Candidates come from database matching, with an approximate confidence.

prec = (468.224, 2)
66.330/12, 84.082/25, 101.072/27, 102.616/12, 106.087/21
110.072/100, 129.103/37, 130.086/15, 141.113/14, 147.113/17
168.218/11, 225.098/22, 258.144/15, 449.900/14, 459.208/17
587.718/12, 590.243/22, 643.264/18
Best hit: HSAYMAQK
ID confidence: highly likely
Competing matches: none close
Modifications: none; Elemental formula: C40H62N12O12S; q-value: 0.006; Protein: Phosphoenolpyruvate-protein phosphotransferase (BATR1942_04720, A0ABM5LVL8); Residues: 243-250; Organism: Bacillus atrophaeus; Residues whose order the peaks leave open: H1-S2, A3-M5, A6-Q7
Marked peaks: y1 +K at 147.113; b2 +HS at 225.098; b5 +AYM at 590.243; y1-H2O at 129.103; y1-NH3 at 130.086; y2-NH3 at 258.144; b6-H2O at 643.264; imm K-NH3 at 84.082; imm Q at 101.072; imm H at 110.072

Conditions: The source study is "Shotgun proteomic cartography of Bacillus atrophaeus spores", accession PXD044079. The sample analysed here came from Bacillus atrophaeus ATCC 9372. Experimental condition: strain: ATCC 9372; material: spores; extract: SDS-PAGE single band, trypsin digest. Proteolysis: trypsin. Measurements were performed with Q Exactive HF as the instrument.